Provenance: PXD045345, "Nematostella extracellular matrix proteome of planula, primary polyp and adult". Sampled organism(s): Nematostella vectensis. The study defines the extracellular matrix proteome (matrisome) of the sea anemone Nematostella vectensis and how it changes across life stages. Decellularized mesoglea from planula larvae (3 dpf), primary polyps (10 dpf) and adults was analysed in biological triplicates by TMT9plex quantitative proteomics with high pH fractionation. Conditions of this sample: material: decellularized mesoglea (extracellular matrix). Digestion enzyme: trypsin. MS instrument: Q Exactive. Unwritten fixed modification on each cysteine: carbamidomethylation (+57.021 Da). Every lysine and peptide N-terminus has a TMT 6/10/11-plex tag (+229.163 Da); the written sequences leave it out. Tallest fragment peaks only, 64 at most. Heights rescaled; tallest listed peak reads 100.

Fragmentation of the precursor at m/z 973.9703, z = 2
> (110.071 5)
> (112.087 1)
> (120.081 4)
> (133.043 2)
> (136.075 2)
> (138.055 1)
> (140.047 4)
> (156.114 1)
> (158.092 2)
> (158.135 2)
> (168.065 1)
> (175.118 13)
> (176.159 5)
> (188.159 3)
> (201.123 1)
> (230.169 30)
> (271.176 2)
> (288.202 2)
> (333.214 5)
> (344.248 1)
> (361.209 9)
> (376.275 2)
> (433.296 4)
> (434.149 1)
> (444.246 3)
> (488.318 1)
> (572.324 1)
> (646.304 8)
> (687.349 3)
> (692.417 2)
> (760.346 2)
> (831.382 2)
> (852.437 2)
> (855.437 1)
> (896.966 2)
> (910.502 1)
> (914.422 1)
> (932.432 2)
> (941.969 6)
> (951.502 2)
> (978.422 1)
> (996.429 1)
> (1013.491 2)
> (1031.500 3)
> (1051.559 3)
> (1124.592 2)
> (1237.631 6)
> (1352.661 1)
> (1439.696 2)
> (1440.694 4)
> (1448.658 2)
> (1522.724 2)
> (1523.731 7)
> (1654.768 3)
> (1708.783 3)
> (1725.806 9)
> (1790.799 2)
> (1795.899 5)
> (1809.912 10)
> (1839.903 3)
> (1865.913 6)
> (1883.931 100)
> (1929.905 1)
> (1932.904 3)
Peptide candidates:
  MM[Oxidation]SDNATVCGFSILR (good, 95%)
Error: -0.1 ppm; Intensity explained: 35%; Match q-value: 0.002; Order taken from the database: N5-T7, C9-F11, S12-I13
Peaks accounted for:
* 112.087 = imm. R-NH3
* 120.081 = imm. F
* 133.043 = imm. C(cam)
* 158.092 = y1-NH3
* 175.118 = y1
* 230.169 = tag ion
* 271.176 = y2-NH3
* 288.202 = y2
* 333.214 = a1
* 361.209 = b1
* 444.246 = b2-CH4SO
* 488.318 = y4
* 646.304 = b4-CH4SO
* 760.346 = b5-CH4SO
* 831.382 = b6-CH4SO
* 852.437 = y7
* 932.432 = b7-CH4SO
* 941.969 = precursor-CH4SO++
* 951.502 = y8
* 978.422 = b7-H2O
* 996.429 = b7
* 1031.500 = b8-CH4SO
* 1237.631 = y11
* 1352.661 = y12
* 1439.696 = y13
* 1522.724 = y14-CH4SO